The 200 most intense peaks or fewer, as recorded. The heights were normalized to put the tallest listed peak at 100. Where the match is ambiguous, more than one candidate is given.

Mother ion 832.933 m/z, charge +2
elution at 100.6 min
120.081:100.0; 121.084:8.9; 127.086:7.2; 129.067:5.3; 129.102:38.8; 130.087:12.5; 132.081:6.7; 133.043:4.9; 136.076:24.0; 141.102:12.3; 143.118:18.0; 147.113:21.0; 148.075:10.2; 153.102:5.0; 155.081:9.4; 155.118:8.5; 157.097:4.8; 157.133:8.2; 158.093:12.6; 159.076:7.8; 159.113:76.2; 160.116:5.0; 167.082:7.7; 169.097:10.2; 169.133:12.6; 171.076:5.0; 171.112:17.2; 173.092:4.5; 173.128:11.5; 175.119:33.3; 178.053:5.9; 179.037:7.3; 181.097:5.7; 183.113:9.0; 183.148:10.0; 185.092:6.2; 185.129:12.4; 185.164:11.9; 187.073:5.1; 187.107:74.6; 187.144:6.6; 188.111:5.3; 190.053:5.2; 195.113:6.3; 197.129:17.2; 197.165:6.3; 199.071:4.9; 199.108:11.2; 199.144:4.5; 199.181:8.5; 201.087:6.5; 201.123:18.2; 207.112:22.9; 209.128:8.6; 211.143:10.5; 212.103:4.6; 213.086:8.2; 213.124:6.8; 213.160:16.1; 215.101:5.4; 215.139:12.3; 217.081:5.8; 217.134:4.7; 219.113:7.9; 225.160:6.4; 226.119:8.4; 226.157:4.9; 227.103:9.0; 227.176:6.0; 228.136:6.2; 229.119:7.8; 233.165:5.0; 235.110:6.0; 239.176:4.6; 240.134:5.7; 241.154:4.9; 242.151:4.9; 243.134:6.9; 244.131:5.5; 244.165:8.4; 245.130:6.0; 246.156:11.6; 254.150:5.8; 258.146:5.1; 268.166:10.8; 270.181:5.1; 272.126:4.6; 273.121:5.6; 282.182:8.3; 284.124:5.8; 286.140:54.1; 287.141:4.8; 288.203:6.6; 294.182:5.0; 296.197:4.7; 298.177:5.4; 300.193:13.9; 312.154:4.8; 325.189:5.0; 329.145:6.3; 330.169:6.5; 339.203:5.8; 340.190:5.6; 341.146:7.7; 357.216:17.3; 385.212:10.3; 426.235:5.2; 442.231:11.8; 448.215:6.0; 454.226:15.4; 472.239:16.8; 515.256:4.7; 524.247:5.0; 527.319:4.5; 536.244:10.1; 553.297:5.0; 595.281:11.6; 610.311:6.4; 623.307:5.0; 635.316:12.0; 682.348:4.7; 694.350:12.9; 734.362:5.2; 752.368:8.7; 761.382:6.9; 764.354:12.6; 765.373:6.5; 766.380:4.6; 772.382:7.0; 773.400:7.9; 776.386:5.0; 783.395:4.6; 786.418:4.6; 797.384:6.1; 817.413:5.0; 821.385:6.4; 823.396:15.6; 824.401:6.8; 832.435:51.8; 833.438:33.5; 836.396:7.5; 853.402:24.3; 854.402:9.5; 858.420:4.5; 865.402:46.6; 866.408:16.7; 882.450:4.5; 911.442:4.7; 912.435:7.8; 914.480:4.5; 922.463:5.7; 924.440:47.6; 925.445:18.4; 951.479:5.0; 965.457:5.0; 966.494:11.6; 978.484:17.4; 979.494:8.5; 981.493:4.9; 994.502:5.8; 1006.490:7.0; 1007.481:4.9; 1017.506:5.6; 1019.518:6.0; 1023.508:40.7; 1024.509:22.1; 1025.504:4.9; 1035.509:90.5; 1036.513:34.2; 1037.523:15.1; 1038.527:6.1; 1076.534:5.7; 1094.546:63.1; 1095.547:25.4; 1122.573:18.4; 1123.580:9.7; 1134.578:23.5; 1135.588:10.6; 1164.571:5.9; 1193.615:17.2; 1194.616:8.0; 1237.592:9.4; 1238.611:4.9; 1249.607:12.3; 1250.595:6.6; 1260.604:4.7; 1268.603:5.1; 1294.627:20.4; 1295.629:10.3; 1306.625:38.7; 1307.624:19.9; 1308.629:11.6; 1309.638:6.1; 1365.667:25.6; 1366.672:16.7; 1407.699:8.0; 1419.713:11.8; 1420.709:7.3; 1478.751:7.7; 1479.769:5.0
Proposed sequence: SVLGDVGITEVFSDRA
Conf.: 0.99
Competing matches: none in contention
PTMs: none
Elemental formula: C72H117N19O26
Calculated mass: 1663.8417 Da
Share of listed intensity explained: 31%
Taxon: Bos taurus
Specificity: one end was not made by the enzyme
Peak annotations: [(120.08, "immonium F"), (121.08, "immonium F 13C"), (159.11, "a2"), (160.12, "a2 13C"), (169.10, "b2-18"), (187.11, "b2"), (188.11, "b2 13C"), (246.16, "y2"), (270.18, "int. VLG"), (272.13, "int. GDV"), (282.18, "b3-18"), (286.14, "int. LGD"), (287.14, "int. LGD 13C"), (300.19, "b3"), (329.15, "int. GDVG"), (339.20, "b4-18"), (357.22, "b4"), (448.22, "y4"), (454.23, "b5-18"), (472.24, "b5"), (553.30, "b6-18"), (595.28, "y5"), (610.31, "b7-18"), (694.35, "y6"), (823.40, "y7"), (824.40, "y7 13C"), (924.44, "y8"), (925.45, "y8 13C"), (1019.52, "y9-18"), (1076.53, "y10-18"), (1094.55, "y10"), (1095.55, "y10 13C"), (1193.62, "y11"), (1194.62, "y11 13C"), (1365.67, "y13"), (1366.67, "y13 13C"), (1419.71, "b14"), (1420.71, "b14 13C"), (1478.75, "y14")]

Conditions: The sample analysed here came from Homo sapiens. Sample conditions: strain: HEK293T; material: cells; genotype: USP13 overexpression; medium: DMEM with 10% fetal bovine serum; time: 48 h after transfection. Digest: trypsin. Instrument and fragmentation method: Q Exactive, HCD.